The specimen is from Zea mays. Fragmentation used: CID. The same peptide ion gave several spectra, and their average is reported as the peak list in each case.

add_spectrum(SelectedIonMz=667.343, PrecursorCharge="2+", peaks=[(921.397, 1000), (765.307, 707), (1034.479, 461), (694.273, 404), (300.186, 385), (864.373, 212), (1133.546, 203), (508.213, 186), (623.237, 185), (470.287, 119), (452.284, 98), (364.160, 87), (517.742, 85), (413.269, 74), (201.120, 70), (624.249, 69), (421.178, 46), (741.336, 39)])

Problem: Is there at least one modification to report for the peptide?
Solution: Yes - carbamidomethylation on C12.

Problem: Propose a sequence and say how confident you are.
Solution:
1. TVVIGVAADSGC[+57.0215]GK - 99%

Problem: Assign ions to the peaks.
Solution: 201.120: b2, 300.186: b3, 364.160: y3, 413.269: b4, 421.178: y4, 452.284: b5-H2O, 470.287: b5, 508.213: y5, 517.742: y11(2+), 623.237: y6, 624.249: y6+i, 694.273: y7, 765.307: y8, 864.373: y9, 921.397: y10, 1034.479: y11, 1133.546: y12

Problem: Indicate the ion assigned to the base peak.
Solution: Peak m/z 921.397 -> y10: the last 10 residues (GVAADSGCGK), charge 1+.